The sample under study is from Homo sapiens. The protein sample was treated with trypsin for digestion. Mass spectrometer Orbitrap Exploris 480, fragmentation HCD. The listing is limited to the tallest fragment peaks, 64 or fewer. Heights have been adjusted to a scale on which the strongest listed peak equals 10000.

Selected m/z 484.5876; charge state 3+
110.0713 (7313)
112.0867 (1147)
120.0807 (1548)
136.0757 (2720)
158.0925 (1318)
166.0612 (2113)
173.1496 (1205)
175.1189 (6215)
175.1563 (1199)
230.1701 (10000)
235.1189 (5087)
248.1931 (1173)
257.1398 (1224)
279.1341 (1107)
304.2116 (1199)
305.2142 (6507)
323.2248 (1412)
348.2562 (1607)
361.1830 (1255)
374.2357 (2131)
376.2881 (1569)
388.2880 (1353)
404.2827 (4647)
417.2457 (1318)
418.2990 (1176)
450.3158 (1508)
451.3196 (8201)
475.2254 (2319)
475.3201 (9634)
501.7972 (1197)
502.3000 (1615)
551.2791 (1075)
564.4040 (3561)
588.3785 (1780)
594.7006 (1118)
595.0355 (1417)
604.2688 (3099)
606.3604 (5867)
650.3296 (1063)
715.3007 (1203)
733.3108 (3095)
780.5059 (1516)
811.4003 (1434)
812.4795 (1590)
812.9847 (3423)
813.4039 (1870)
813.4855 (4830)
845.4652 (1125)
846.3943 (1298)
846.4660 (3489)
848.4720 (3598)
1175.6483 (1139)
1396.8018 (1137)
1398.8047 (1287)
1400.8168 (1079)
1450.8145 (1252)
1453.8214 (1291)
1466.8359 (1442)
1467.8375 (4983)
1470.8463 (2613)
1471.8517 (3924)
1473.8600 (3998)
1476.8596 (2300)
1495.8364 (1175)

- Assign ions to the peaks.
  y1 +R 175.1189 | y3 +GE 361.1830 | y4 +N 475.2254 | y5 +E 604.2688 | y6 +E 733.3108 | y7 +L 846.3943 | b1 +[+304.2071]-V 404.2827 | b2 +A 475.3201 | b3 +M 606.3604 | y1-17 158.0925 | y6-18 715.3007 | a1 376.2881 | immonium R-17 112.0867 | whole tag 305.2142

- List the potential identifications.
  [+304.2071]-VAMLEENGER, probability 99%